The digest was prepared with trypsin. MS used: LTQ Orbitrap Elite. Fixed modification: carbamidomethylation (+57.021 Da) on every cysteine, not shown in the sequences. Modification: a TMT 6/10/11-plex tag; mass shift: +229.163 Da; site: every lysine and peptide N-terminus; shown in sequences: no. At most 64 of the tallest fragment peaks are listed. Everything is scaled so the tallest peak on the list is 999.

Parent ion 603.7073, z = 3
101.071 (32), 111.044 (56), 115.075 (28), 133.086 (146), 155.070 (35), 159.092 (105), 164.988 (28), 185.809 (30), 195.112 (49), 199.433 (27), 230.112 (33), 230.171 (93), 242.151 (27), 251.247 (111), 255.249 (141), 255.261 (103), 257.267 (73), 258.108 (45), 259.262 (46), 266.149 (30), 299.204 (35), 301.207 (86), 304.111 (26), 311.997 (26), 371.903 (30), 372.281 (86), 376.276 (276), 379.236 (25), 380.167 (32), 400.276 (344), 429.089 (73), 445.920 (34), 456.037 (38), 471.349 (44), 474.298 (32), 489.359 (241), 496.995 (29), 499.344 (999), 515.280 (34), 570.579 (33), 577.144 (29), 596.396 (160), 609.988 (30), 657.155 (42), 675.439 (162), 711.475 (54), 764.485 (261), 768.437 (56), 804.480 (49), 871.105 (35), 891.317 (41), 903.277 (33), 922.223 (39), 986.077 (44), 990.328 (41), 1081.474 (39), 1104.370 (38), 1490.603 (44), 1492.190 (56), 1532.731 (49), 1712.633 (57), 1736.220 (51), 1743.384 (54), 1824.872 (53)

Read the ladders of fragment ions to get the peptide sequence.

The precursor ion at m/z 603.7073 carries charge 3+, so its neutral mass is 1808.100 Da.

Series: y; read from: C-terminus; start: water plus a proton (19.018):
y1 376.276: +357.258 = K(+229.16)
y2 489.359: +113.083 = L/I
y3 675.439: +186.080 = W
y4 804.480: +129.041 = E
Remaining mass between the last y ion and MH+: 1004.63 = a gap, left open

Stepping through the b ions from the N-terminus, beginning from a proton (1.007):
b1 301.207: +300.200 = A with the terminal +229.16
b2 400.276: +99.069 = V
b3 499.344: +99.068 = V
b4 596.396: +97.052 = P
b6 764.485: +168.089 = a gap, perhaps A + P

Joining the ladders at b 764.485 and y 804.480: 241.15 = a gap, perhaps L/I + Q

From these steps alone: AVVP<gap 168.089><gap 241.15>EWLK. L = Leu or Ile.

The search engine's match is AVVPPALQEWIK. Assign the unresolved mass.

PA weighs 168.090, for the gap of 168.089.
LQ weighs 241.143, for the gap of 241.15.
The whole peptide comes to 1808.097 Da, against 1808.100 measured.

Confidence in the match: very high
Marked peaks:
- 376.276: y1
- 489.359: y2
- 675.439: y3
- 804.480: y4
- 301.207: b1
- 400.276: b2
- 499.344: b3
- 596.396: b4
- 764.485: b6
- 372.281: a2
- 471.349: a3
- 195.112: int(PP)
- 230.112: int(QE-CO)
- 242.151: int(LQ)
- 258.108: int(QE)
- 266.149: int(PPA)
- 379.236: int(PPAL)
- 101.071: imm Q
- 159.092: imm W
- 230.171: tag ion